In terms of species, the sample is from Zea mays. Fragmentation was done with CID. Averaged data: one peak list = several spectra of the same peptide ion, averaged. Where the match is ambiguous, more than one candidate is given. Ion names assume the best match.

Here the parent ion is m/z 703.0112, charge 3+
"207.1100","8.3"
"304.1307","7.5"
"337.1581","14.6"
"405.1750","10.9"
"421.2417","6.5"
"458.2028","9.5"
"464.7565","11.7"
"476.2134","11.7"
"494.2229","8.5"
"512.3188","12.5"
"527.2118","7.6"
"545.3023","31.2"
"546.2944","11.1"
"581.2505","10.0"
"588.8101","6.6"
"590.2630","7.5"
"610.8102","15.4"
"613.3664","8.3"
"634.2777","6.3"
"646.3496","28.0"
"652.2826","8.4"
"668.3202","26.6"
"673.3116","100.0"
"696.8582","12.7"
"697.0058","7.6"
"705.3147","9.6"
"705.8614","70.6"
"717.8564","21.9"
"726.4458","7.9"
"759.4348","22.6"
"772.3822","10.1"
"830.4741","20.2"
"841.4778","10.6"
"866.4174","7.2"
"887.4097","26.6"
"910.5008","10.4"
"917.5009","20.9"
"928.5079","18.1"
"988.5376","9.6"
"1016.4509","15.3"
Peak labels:
y6++	337.1581
b8++	421.2417
b9++	464.7565
b5+	512.3188
internal PANDE	527.2118
b10++	546.2944
y10-H2O++	581.2505
y10++	590.2630
b11++	610.8102
b6+	613.3664
b12++	668.3202
y6+	673.3116
parent-H2O+++	697.0058
b13++	717.8564
b7+	726.4458
y7+	772.3822
b8+	841.4778
y8+	887.4097
b9-H2O+	910.5008
b9+	928.5079
y9+	1016.4509
Sequence: NAKVVTIDSYEDVPANDEK, probability 99%
PTMs: none; Molecular formula: C90H143N23O35; Calculated monoisotopic mass: 2106.0117 Da; Backbone bonds with an ion: 9 of 18; Order not fixed by the main ion series: N1-V5, P14-K19